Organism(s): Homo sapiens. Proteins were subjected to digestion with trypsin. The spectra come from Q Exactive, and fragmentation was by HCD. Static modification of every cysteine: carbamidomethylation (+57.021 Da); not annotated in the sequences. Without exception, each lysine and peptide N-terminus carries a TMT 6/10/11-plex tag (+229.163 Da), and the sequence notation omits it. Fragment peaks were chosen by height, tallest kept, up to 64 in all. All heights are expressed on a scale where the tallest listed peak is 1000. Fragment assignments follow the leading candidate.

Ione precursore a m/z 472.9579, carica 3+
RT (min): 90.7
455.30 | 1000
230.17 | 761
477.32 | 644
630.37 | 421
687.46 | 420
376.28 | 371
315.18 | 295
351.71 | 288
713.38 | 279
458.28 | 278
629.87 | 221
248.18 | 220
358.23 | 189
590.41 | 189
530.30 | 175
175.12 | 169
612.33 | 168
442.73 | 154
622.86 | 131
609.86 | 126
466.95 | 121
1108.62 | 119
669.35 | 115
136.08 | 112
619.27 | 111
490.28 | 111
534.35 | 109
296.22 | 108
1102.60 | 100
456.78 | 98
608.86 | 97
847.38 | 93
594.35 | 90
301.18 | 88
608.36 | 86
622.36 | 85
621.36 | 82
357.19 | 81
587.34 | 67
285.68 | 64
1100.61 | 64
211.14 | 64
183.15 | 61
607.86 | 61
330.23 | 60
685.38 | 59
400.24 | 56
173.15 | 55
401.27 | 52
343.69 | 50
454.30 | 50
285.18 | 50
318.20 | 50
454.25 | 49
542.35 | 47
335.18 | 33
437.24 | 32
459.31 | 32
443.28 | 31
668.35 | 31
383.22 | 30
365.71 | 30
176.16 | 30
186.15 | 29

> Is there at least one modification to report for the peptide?
No reportable modification.

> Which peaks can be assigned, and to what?
230.17: intact tag | 477.32: y2 | 687.46: y4 | 376.28: y1 | 315.18: b3++ | 713.38: b4-NH3 | 358.23: b1 | 590.41: y3 | 612.33: b3-NH3 | 466.95: precursor-H2O+++ | 357.19: b4-NH3++ | 330.23: a1 | 459.31: y2-H2O | 365.71: b4++

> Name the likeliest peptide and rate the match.
QDRTPLTK - almost certain, 99%